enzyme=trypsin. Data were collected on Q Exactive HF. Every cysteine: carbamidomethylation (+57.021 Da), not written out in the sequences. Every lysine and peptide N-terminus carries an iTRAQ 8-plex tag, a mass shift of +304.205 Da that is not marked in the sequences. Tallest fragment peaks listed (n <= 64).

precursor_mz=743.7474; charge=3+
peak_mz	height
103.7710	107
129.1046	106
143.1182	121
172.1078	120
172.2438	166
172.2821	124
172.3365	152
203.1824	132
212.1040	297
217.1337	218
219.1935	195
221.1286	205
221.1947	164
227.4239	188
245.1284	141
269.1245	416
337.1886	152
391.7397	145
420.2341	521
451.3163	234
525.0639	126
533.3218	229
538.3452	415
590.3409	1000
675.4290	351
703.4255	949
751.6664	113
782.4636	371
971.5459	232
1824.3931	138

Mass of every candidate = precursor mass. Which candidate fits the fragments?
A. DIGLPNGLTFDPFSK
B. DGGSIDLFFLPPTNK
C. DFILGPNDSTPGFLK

A; DIGLPNGLTFDPFSK. b and y ion matches: 9 for A, 2 for B and 2 for C.

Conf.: near certain, 99%
Fragment ions: 212.1040 -> int. PN; 217.1337 -> int. PF-CO; 245.1284 -> int. PF; 269.1245 -> int. PNG; 391.7397 -> y4 2+; 420.2341 -> b1; 451.3163 -> y1; 533.3218 -> b2; 538.3452 -> y2; 590.3409 -> b3; 675.4290 -> a4; 703.4255 -> b4; 782.4636 -> y4; 971.5459 -> b7